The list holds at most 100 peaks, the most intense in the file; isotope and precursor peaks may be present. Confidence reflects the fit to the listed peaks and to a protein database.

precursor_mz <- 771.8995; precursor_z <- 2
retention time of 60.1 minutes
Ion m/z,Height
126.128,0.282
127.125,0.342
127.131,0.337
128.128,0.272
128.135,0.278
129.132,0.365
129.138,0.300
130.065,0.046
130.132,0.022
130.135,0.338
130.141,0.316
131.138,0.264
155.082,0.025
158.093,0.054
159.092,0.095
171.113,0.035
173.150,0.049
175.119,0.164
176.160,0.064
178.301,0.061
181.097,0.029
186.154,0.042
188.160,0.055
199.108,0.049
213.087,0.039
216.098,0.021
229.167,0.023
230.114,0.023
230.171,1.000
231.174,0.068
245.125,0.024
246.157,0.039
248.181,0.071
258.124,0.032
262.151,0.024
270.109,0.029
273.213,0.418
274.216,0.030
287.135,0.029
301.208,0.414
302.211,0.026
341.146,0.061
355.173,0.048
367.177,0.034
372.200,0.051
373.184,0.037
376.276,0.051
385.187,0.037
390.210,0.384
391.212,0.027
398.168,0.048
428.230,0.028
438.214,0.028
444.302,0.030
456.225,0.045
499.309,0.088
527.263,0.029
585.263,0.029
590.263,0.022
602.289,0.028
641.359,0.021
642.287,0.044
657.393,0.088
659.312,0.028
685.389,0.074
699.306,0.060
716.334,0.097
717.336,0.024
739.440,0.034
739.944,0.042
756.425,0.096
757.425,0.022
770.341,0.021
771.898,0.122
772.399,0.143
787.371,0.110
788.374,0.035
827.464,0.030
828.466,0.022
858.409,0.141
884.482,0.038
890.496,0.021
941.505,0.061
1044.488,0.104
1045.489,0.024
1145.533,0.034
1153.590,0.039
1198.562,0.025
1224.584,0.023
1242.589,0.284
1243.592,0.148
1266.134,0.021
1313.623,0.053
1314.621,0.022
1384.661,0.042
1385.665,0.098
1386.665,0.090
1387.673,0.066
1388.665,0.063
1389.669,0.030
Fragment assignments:
175.12,y1
262.15,y2
390.21,y3
602.29,y5
659.31,y6
716.33,y7
787.37,y8
858.41,y9
1044.49,y10
1145.53,y11
1242.59,y12
301.21,b1
499.31,b3
685.39,b4
756.43,b5
827.46,b6
884.48,b7
941.51,b8
1153.59,b10
158.09,y1-NH3
245.13,y2-NH3
372.20,y3-H2O
373.18,y3-NH3
585.26,y5-NH3
642.29,y6-NH3
699.31,y7-NH3
385.19,y8-H2O(2+)
1224.58,y12-H2O
273.21,a1
657.39,a4
771.90,p(2+)
155.08,internal GP
171.11,internal PT-CO
181.10,internal PT-H2O
199.11,internal PT
213.09,internal PD
216.10,internal QS
258.12,internal WA
270.11,internal GPD
341.15,internal PDQ
398.17,internal GPDQ
456.23,internal PTWA
527.26,internal PTWAA
159.09,imm(W)
230.17,cleaved tag
126.13,reporter
127.13,reporter
127.13,reporter
128.13,reporter
128.14,reporter
129.13,reporter
129.14,reporter
130.13,reporter
130.14,reporter
130.14,reporter
131.14,reporter
231.17,cleaved tag isotope
274.22,a1 isotope
302.21,b1 isotope
391.21,y3 isotope
717.34,y7 isotope
757.43,b5 isotope
772.40,p(2+) isotope
788.37,y8 isotope
828.47,b6 isotope
1045.49,y10 isotope
1243.59,y12 isotope
Leading candidate: (tmt)-APTWAAGGPDQSR - 0.99
Mods: a TMT 6/10/11-plex tag on the N-terminus | Formula: C64[13C]4H104N19[15N]O21 | Residues the ladder does not order: P9-D10

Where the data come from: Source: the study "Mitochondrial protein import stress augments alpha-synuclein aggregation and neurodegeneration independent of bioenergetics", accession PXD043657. Species: Mus musculus. The digesting enzyme was trypsin. The instrument in this experiment was Orbitrap Fusion Lumos.